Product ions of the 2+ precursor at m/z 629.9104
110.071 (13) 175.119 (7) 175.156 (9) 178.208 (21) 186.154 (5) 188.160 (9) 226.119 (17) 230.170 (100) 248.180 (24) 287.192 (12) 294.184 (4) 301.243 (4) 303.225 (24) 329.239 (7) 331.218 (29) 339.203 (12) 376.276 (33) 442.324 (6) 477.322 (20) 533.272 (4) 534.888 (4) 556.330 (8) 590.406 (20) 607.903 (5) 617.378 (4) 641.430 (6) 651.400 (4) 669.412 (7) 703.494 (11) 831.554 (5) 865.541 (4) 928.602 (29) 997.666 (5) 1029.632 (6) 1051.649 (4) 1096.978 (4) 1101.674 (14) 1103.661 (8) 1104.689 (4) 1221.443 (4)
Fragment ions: y1 = 376.276, y2 = 477.322, y3 = 590.406, y4 = 703.494, y5 = 831.554, y6 = 928.602, b1 = 331.218, b3 = 556.330, b4 = 669.412, b4-18 = 651.400, b6-18 = 865.541, a1 = 303.225, int. PQI = 339.203, intact tag = 230.170
Peptide candidates:
1. [TMT6plex]-TPQILTK[TMT6plex], high
Modifications: a TMT 6/10/11-plex tag on the N-terminus and a TMT 6/10/11-plex tag on K7
Molecular formula: C52[13C]8H105N11[15N]2O15
Calculated mass: 1257.8062 Da
Bonds covered: 6 of 6
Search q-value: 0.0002
Protein: Damage-control phosphatase ARMT1 (Armt1, A6H630)
Species: Mus musculus
Residues the ladder does not order: none

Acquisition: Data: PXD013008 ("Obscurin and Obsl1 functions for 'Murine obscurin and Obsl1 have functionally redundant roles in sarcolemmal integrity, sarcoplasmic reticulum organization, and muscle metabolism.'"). The sample was prepared from Mus musculus. Experimental condition: run type: fraction series; material: soleus muscle. The peptides result from digestion with trypsin. Spectra were recorded on LTQ Orbitrap Elite using HCD fragmentation.